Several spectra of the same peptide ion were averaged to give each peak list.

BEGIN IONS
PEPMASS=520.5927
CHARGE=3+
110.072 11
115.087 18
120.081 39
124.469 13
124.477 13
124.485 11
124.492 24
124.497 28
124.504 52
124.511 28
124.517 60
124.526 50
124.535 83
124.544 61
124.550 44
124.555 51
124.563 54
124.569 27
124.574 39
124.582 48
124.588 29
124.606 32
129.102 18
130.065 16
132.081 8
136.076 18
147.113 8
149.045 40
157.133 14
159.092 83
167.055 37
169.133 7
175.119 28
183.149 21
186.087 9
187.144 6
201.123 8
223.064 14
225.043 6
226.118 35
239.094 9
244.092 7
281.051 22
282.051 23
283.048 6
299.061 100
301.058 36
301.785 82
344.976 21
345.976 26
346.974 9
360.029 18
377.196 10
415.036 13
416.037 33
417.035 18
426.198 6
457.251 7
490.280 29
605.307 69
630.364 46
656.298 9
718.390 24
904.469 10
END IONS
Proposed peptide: QDAGVGQWIDLMAR
Posterior probability: 0.90
Runners-up: n/a
Modifications: none
Intensity explained: 15%
Protein match: Cardiolipin synthase A (clsA, P0A6H8)
Organism: Escherichia coli
Labelled peaks:
* 159.092 = imm(W)
* 175.119 = y1
* 244.092 = b2
* 377.196 = y3
* 490.280 = y4
* 605.307 = y5
* 656.298 = b7
* 718.390 = y6
* 904.469 = y7

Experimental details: Species: Escherichia coli. How were the ions fragmented? By HCD.